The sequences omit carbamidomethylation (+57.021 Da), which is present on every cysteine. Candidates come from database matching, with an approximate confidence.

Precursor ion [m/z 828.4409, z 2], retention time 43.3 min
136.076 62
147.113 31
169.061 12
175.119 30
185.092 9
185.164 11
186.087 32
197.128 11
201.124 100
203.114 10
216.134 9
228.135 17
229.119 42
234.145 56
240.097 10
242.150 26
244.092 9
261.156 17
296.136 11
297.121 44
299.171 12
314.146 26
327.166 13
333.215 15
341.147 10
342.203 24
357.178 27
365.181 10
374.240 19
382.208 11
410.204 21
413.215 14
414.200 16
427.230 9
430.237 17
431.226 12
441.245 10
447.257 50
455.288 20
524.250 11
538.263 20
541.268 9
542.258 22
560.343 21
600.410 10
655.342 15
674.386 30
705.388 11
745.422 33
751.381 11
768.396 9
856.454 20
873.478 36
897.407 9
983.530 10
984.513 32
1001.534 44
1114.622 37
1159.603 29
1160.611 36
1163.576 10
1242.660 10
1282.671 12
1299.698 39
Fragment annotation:
147.113: y1 +K
234.145: y2 +S
560.343: y5 +VNI
674.386: y6 +N
745.422: y7 +A
873.478: y8 +Q
1001.534: y9 +Q
1114.622: y10 +L
1299.698: y12 +GQ
229.119: b2 +DL
357.178: b3 +Q
414.200: b4 +G
542.258: b5 +Q
655.342: b6 +L
216.134: y2-H2O
856.454: y8-NH3
983.530: y9-H2O
984.513: y9-NH3
1282.671: y12-NH3
705.388: y13-H2O^2
524.250: b5-H2O
201.124: a2
186.087: internal-QG
228.135: internal-NI
242.150: internal-LQ
299.171: internal-LQG
314.146: internal-QGQ
413.215: internal-QANV
427.230: internal-LQGQ
441.245: internal-LQQA
Proposed peptide: DLQGQLQQANVNISK
How sure: 99%
Modified residues: none
Formula: C69H118N22O25
Calculated mass: 1654.8638 Da
Precursor error: +2.1 ppm
Explained intensity: 57%
Bond coverage: 11 of 14
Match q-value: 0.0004

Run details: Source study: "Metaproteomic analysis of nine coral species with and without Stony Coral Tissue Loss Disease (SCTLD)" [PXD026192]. The proteins were cleaved with trypsin. Analysis was carried out on Orbitrap Fusion Lumos.